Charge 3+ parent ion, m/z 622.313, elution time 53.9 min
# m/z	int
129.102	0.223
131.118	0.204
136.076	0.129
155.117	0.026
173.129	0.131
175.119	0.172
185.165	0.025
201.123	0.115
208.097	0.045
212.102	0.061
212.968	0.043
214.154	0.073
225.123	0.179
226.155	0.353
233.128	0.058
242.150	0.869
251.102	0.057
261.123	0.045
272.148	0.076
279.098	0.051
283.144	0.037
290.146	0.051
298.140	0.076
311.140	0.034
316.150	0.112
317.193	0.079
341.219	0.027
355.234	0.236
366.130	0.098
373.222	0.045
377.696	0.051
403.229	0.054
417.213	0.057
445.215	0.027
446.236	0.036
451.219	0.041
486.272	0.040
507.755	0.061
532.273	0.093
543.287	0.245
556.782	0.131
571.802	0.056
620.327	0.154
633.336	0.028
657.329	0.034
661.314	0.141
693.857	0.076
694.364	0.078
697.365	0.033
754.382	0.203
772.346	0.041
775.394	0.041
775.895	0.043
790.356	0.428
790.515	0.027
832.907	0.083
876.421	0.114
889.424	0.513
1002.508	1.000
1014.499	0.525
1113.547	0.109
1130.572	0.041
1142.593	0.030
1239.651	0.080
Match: LSDYFPKPYPNPEAAR
ID confidence: firm, 99%
Other possibilities: none
Formula: C87H125N21O25; Bond coverage: 13 of 15; From protein: Cytochrome c1, heme protein, mitochondrial (CYC1, P00125); Residues: 171-186; Taxon: Bos taurus; Precursor neutral mass: 1863.917 Da; Stretches of unproven order: P8-Y9
Peak labels: 136.08 (imm(Y)); 173.13 (a2); 175.12 (y1); 201.12 (b2); 272.15 (y5^2+); 298.14 (b3-18); 316.15 (b3); 317.19 (y3); 366.13 (int. SDY); 373.22 (int. FPK); 377.70 (y7^2+); 417.21 (b7-18^2+); 446.24 (y4); 486.27 (int. PKPY); 507.76 (y9^2+); 543.29 (y5); 571.80 (y10^2+); 620.33 (y11^2+); 657.33 (y6); 693.86 (y12^2+); 694.36 (y12^2+ M+1); 697.37 (int. PKPYPN); 754.38 (y7); 775.39 (y13^2+); 775.90 (y13^2+ M+1); 832.91 (y14^2+); 876.42 (y15^2+); 1014.50 (y9); 1142.59 (y10); 1239.65 (y11)
Probably mixed in: IQLVEEELDR (2+, m/z 622.33): 242.15 (b2); 290.15 (y2); 355.23 (b3); 403.23 (y3); 532.27 (y4); 661.31 (y5); 790.36 (y6); 889.42 (y7); 1002.51 (y8); 1130.57 (y9)

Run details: The sample derives from Bos taurus. Sample details: strain: German Holstein; material: kidney cortex and medulla; medium: total mixed ration, 15% crude protein. The peptides result from digestion with trypsin. Analysis was carried out on Q Exactive HF.